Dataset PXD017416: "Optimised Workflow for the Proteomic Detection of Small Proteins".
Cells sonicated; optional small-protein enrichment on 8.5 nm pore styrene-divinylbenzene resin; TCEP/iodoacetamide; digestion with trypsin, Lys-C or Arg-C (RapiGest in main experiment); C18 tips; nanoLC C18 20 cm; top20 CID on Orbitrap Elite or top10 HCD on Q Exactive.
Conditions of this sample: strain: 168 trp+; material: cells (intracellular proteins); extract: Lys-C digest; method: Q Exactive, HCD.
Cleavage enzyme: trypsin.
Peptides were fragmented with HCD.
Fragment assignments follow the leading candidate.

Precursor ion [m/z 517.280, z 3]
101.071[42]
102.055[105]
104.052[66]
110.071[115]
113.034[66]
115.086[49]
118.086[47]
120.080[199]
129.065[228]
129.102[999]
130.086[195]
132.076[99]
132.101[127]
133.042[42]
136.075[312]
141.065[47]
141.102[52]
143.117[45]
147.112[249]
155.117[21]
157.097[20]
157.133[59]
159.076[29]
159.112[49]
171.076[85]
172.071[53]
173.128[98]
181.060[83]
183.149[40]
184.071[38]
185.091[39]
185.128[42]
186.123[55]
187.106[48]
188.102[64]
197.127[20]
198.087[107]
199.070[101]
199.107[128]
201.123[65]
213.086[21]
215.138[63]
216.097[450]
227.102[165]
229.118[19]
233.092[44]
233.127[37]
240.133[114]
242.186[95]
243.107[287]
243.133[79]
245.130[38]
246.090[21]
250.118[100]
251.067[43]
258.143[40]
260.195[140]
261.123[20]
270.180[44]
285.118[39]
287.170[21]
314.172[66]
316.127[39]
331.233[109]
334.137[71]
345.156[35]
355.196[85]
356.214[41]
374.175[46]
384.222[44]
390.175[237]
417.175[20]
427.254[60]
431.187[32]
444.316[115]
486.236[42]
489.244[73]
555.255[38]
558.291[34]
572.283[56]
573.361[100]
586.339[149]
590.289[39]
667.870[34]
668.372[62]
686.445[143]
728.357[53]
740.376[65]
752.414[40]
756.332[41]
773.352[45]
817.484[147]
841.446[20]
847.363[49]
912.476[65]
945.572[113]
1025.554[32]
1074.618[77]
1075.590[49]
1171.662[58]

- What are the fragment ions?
  147.112: y1
260.195: y2
331.233: y3
444.316: y4
573.361: y5
686.445: y6
817.484: y7
945.572: y8
1074.618: y9
1171.662: y10
586.339: y10++
667.870: y11++
216.097: b2
489.244: b8++
129.102: y1-H2O
130.086: y1-NH3
242.186: y2-H2O
198.087: b2-H2O
199.070: b2-NH3
847.363: b7-NH3
188.102: a2
314.172: internal ELA
355.196: internal PEK
356.214: internal LEL
374.175: internal MLE
427.254: internal LELA
486.236: internal PEKM
728.357: internal PEKMLE
102.055: imm(E)
104.052: imm(M)
136.075: imm(Y)

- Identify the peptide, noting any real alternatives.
  TNYPEKMLELAIK
Certainty: confident
Close rivals: none in contention

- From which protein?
  Large ribosomal subunit protein uL13 (rplM, P70974), residues 95 to 107.

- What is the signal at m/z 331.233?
  Ion: y3. m/z: 331.233. Corresponds to the last 3 residues (AIK), charge 1+.